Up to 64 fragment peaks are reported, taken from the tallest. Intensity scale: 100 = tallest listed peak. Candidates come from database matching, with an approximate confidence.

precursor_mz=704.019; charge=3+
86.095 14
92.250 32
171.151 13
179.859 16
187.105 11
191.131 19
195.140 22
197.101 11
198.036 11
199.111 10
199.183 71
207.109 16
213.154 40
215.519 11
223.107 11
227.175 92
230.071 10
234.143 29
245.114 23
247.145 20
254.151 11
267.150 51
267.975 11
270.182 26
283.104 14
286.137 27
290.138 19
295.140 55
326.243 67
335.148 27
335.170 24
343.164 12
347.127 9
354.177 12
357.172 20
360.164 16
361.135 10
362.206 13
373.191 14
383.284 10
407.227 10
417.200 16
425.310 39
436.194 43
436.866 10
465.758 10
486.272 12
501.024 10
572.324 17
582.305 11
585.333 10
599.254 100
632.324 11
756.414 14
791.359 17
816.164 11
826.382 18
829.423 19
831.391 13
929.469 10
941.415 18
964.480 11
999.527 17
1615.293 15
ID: VFFHLNAVALGDGGLYTC(cam)R
Confidence: probable
Modifications: carbamidomethylation on C18
Chemical formula: C96H144N26O26S
Backbone bonds with an ion: 8 of 18
Protein match: Ig-like domain-containing protein (A1BG, A0ABI8APP3)
Residues: 266-284
Taxon: Felis catus
Observed mass: 2109.035 Da
Stretches of unproven order: V1-F2, F3-A7, V8-A9, L10-G11, G13-L15, C18-R19
Fragment annotation: imm L/I (86.095) | b2 (247.145) | int. LGD (286.137) | y2 (335.148) | int. ALGD (357.172) | y3 (436.194) | b11++ (585.333) | y4 (599.254) | b15++ (756.414) | y7 (826.382) | b7 (829.423) | y8 (941.415) | b9 (999.527)

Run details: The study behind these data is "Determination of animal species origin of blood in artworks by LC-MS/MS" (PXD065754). Sample conditions: extract: tryptic peptide digest. Peptides were generated by digestion with trypsin. The instrument was timsTOF HT.